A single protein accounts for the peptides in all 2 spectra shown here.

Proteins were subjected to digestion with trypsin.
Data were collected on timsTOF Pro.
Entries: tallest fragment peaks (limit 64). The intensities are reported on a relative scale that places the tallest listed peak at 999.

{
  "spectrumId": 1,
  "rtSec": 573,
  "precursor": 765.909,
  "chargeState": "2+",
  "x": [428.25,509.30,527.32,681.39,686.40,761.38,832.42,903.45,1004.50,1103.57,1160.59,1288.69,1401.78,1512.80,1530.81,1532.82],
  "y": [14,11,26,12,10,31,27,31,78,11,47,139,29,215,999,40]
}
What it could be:
1. EIKGVTAANSAQVSR, probability 99%
Peak identities:
  428.25 b4
  509.30 b5-H2O
  527.32 b5
  681.39 b7-H2O
  761.38 y7
  832.42 y8
  903.45 y9
  1004.50 y10
  1103.57 y11
  1160.59 y12
  1288.69 y13
  1401.78 y14
  1530.81 precursor

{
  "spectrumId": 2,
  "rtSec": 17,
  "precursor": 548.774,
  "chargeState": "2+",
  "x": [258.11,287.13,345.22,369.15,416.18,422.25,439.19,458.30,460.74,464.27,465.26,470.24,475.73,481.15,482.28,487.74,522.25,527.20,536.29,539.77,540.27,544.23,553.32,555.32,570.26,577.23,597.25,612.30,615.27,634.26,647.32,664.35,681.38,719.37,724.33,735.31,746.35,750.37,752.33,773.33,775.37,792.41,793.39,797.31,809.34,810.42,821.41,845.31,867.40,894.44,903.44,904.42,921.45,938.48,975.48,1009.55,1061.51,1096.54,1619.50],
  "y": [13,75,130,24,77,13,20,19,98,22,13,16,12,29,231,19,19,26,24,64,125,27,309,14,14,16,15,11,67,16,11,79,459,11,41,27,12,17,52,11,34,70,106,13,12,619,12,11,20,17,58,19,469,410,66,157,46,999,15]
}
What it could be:
1. SAQEQAHGLR, probability 99%
Peak identities:
  258.11 int QE
  287.13 b3
  345.22 y3
  416.18 b4
  460.74 y8-H2O^2
  464.27 y4-H2O
  465.26 y4-NH3
  482.28 y4
  527.20 b5-NH3
  536.29 y5-NH3
  539.77 precursor-H2O^2
  540.27 precursor-NH3^2
  544.23 b5
  553.32 y5
  615.27 b6
  664.35 y6-NH3
  681.38 y6
  724.33 a7
  735.31 b7-NH3
  752.33 b7
  792.41 y7-H2O
  793.39 y7-NH3
  809.34 b8
  810.42 y7
  904.42 b9-H2O
  921.45 y8-NH3
  938.48 y8
  1096.54 precursor

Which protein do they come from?
Methyl-accepting chemotaxis protein McpR, putative (CC_2810, Q9A4M0).

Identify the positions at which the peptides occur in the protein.
EIKGVTAANSAQVSR (319-333), SAQEQAHGLR (365-374).

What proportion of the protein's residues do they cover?
25 out of 459 residues (5%).